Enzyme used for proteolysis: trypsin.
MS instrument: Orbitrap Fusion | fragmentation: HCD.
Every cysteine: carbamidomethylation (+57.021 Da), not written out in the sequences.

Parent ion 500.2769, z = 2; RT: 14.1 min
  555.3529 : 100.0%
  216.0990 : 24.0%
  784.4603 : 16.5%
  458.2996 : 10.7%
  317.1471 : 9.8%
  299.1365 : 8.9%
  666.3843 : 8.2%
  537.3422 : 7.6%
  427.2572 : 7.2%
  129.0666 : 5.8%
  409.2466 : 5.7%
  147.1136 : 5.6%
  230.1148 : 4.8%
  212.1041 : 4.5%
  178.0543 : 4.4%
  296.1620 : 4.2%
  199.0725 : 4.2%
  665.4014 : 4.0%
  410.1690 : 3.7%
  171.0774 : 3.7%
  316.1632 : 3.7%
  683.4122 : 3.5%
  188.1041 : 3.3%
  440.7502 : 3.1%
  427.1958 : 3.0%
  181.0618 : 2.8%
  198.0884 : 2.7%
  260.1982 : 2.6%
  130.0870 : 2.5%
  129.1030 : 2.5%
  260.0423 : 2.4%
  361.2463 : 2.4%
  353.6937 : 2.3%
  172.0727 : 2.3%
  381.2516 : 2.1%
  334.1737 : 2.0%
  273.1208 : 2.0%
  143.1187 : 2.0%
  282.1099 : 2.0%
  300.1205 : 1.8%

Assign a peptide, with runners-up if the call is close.
TNTQPPTIK (0.99)

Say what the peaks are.
555.3529 y5; 216.0990 b2; 784.4603 y7; 458.2996 y4; 317.1471 b3; 299.1365 b3-H2O; 666.3843 y6-NH3; 537.3422 y5-H2O; 409.2466 int PPTI; 147.1136 y1; 230.1148 int TQ; 212.1041 int TQ-H2O; 296.1620 int PPT; 199.0725 b2-NH3; 665.4014 y6-H2O; 683.4122 y6; 188.1041 a2; 440.7502 y8-H2O(2+); 427.1958 b4-H2O; 198.0884 b2-H2O; 260.1982 y2; 130.0870 y1-NH3; 129.1030 y1-H2O; 361.2463 y3; 300.1205 b3-NH3